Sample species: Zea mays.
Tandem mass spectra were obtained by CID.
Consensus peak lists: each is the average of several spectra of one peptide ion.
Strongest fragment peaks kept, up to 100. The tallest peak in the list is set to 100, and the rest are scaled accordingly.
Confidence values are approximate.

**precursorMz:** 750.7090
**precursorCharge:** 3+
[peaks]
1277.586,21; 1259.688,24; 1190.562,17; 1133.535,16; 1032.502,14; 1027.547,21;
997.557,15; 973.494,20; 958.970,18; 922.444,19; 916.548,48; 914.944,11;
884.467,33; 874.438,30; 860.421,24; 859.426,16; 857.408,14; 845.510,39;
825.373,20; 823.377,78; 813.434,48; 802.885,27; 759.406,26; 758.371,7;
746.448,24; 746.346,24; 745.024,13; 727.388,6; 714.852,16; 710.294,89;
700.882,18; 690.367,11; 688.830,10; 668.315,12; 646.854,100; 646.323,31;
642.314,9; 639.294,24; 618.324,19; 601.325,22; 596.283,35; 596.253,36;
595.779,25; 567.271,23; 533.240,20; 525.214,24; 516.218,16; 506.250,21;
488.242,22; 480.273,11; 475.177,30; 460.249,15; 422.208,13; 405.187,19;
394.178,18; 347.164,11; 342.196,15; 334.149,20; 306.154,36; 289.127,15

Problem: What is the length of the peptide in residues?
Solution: 20 amino acid residues.

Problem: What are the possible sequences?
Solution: WFAQLLDVSGPNVLNAMTHH
Reliability: very high
Not ruled out: none close

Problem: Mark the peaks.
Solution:
* 306.154 = a2
* 334.149 = b2
* 342.196 = internal LLD
* 347.164 = internal FAQ
* 394.178 = y3
* 405.187 = b3
* 460.249 = internal FAQL
* 516.218 = b4-NH3
* 525.214 = y4
* 533.240 = b4
* 567.271 = y10++
* 595.779 = y11++
* 596.253 = y5
* 596.283 = y11++ isotope
* 618.324 = a5
* 639.294 = y12++
* 646.323 = b5
* 688.830 = y13++
* 710.294 = y6
* 745.024 = precursor-NH3+++
* 746.346 = y14++
* 759.406 = b6
* 802.885 = y15++
* 823.377 = y7
* 857.408 = b7-NH3
* 859.426 = y16++
* 874.438 = b7
* 914.944 = y17-NH3++
* 922.444 = y8
* 958.970 = y18++
* 973.494 = b8
* 1032.502 = y19++
* 1133.535 = y10
* 1190.562 = y11
* 1277.586 = y12